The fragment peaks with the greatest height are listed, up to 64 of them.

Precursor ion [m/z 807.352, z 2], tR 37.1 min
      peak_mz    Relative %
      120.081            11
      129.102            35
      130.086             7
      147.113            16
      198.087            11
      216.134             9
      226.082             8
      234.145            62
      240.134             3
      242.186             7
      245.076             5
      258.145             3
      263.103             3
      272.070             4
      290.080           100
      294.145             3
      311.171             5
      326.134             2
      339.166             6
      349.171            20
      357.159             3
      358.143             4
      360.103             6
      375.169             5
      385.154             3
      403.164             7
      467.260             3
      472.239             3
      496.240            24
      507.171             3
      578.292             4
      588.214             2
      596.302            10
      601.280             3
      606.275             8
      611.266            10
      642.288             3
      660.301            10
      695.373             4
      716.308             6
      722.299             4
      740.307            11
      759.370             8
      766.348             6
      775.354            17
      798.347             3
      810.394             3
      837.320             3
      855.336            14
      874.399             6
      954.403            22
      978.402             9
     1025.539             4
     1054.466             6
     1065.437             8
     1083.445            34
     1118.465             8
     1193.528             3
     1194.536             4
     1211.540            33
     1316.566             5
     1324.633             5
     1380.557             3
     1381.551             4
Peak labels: 147.11 y1 +K, 234.15 y2 +S, 349.17 y3 +D, 496.24 y4 +F, 611.27 y5 +D, 740.31 y6 +E, 855.34 y7 +D, 954.40 y8 +V, 1083.45 y9 +E, 1211.54 y10 +K, 606.28 y10 2+, 1324.63 y11 +I, 290.08 b2 +[Carbamyl]-N[Deamidated]M, 403.16 b3 +I, 660.30 b5 +KE, 759.37 b6 +V, 874.40 b7 +D, 1118.47 b9 +ED, 1380.56 b11 +FD, 129.10 y1-H2O, 130.09 y1-NH3, 216.13 y2-H2O, 722.30 y6-H2O, 837.32 y7-H2O, 1065.44 y9-H2O, 1193.53 y10-H2O, 272.07 b2-H2O, 385.15 b3-H2O, 642.29 b5-H2O, 375.17 a3, 798.35 precursor-H2O 2+, 240.13 internal KE-H2O, 242.19 internal IK, 245.08 internal DE, 258.15 internal KE, 263.10 internal DF, 360.10 internal DED, 472.24 internal KEVD, 507.17 internal DEDF, 120.08 imm F, 1194.54 y10-H2O 13C, 1381.55 b11 13C
Top candidate: [Carbamyl]-N[Deamidated]MIKEVDEDFDSK, probability 0.99
Modifications: carbamylation on the N-terminus and deamidation on N1
Backbone bonds with an ion: 11 of 12
Taxon: Homo sapiens
Precursor neutral mass: 1612.689 Da

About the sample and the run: Organism of origin: Homo sapiens. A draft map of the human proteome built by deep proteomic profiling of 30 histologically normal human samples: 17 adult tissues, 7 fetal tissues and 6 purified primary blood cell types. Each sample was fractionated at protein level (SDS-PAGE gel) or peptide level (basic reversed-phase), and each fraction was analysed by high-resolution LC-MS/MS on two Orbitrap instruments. Conditions of this sample: clinical group: histologically normal; time: adult; material: natural killer cells; extract: basic reversed-phase peptide fractionation; method: basic reversed-phase fractionation, LTQ Orbitrap Elite; fraction: 01. Digestion was done with trypsin. Peptide fragmentation: HCD.